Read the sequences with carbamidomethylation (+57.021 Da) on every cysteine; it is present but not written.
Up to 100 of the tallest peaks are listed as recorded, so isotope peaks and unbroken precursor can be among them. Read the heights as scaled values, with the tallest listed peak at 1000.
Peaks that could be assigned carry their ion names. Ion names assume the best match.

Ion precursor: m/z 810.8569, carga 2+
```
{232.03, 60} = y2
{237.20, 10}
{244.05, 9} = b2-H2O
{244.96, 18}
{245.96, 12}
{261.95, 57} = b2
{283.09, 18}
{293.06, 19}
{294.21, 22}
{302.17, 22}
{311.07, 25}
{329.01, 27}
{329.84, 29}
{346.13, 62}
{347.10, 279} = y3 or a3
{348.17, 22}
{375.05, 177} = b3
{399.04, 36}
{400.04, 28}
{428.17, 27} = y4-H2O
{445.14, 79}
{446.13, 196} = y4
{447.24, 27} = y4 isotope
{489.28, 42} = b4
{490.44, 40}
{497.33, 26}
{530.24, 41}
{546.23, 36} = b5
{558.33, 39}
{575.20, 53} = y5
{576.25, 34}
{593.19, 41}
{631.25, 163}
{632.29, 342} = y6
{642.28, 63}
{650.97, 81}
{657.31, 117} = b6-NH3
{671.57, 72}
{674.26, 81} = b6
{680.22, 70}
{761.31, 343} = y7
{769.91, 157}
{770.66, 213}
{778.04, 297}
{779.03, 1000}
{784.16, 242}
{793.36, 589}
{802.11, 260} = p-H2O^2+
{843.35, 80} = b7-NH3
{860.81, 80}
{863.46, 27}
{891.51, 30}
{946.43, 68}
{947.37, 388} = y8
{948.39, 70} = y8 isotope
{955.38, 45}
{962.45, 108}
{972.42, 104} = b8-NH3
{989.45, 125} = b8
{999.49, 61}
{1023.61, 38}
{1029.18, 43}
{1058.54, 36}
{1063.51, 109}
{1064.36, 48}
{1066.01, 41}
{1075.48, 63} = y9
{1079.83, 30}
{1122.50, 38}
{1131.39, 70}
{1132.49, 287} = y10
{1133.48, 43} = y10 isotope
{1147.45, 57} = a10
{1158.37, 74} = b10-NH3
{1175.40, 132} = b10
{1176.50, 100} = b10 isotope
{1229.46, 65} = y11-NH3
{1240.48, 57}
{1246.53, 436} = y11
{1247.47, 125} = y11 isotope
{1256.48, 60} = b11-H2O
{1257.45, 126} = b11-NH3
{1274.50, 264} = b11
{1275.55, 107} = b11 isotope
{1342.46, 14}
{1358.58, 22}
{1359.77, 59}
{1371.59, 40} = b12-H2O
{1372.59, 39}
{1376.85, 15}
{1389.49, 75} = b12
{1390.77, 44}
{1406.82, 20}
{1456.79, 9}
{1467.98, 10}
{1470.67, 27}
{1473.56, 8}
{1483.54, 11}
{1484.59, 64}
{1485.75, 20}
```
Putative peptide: M(+15.99)NINGQWEGEVN(+0.98)GR [very high, 98%]
Modified residues: oxidation on M1 and deamidation on N12; Source protein: Crk-like protein (CRKL, P46109); Organism: Homo sapiens

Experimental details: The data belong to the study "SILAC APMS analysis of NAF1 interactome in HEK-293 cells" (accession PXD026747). The sample was sourced from Homo sapiens. Recorded for this sample: strain: Flp-In T-REx 293; material: cells; time: 3 h induction. Peptides were generated by digestion with trypsin. Acquisition instrument: LTQ Orbitrap Elite. MS2 resolution: low (0.5 m/z tolerance).